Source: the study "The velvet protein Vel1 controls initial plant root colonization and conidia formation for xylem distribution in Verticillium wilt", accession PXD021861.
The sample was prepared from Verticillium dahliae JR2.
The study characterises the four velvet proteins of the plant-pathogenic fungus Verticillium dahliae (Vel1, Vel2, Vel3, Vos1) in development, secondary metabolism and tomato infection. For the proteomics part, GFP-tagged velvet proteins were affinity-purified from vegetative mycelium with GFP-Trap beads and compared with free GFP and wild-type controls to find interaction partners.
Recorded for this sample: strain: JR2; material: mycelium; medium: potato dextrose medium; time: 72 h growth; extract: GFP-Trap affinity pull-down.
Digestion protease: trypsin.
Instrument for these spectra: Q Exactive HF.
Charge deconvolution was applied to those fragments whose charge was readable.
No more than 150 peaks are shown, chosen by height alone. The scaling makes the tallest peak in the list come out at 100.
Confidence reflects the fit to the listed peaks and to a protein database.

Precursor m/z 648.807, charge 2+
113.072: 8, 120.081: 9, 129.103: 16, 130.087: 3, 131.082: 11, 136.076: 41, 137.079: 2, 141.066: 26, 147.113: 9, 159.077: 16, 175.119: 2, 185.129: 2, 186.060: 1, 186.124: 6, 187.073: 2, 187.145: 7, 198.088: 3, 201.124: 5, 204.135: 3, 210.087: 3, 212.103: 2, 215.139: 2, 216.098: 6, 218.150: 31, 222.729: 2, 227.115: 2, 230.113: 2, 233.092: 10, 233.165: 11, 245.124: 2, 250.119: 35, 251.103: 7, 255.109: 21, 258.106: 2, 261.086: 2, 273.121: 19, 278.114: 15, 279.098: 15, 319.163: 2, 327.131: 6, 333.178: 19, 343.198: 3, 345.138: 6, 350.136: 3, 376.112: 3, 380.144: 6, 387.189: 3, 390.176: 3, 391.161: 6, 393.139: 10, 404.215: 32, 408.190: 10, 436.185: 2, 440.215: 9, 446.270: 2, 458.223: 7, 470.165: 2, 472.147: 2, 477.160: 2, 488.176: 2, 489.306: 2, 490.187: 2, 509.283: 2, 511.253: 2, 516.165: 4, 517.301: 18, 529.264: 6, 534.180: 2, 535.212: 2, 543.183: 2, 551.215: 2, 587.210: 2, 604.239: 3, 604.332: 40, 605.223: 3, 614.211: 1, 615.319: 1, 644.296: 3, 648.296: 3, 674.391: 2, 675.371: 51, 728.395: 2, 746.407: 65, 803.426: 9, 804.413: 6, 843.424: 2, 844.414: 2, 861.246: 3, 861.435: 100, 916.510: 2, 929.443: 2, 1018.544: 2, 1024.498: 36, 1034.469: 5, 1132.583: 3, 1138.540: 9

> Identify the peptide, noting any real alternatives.
GTNYDAASIADAK (confident, 99%)

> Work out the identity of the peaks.
129.103 (y1-H2O) | 130.087 (y1-NH3) | 131.082 (a2) | 136.076 (imm Y) | 137.079 (imm Y 13C) | 141.066 (b2-H2O) | 147.113 (y1) | 159.077 (b2) | 185.129 (internal IA) | 187.073 (internal DA) | 198.088 (internal TN-H2O) | 201.124 (y2-NH3) | 212.103 (internal AAS-H2O) | 216.098 (internal TN) | 218.150 (y2) | 230.113 (internal AAS) | 245.124 (a3) | 250.119 (internal NY-CO) | 251.103 (internal YD-CO) | 255.109 (b3-H2O) | 273.121 (b3) | 278.114 (internal NY) | 279.098 (internal YD) | 333.178 (y3) | 343.198 (internal AASI) | 350.136 (internal YDA) | 387.189 (y4-NH3) | 393.139 (internal NYD) | 404.215 (y4) | 408.190 (a4) | 436.185 (b4) | 517.301 (y5) | 534.180 (b5-NH3) | 551.215 (b5) | 604.239 (b6-H2O) | 604.332 (y6) | 605.223 (b6-NH3) | 675.371 (y7) | 728.395 (y8-H2O) | 746.407 (y8) | 843.424 (y9-H2O) | 844.414 (y9-NH3) | 861.435 (y9) | 1024.498 (y10) | 1138.540 (y11)

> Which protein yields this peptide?
3-deoxy-7-phosphoheptulonate synthase (BJF96_g9686, A0AA45AHT3), residues 330 to 342; the same sequence is also encoded elsewhere (other genes: 1).

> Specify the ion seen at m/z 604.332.
Ion: y6. m/z: 604.332. Corresponds to the last 6 residues (SIADAK), charge 1+.

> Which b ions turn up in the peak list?
b2, b3, b4 and b5.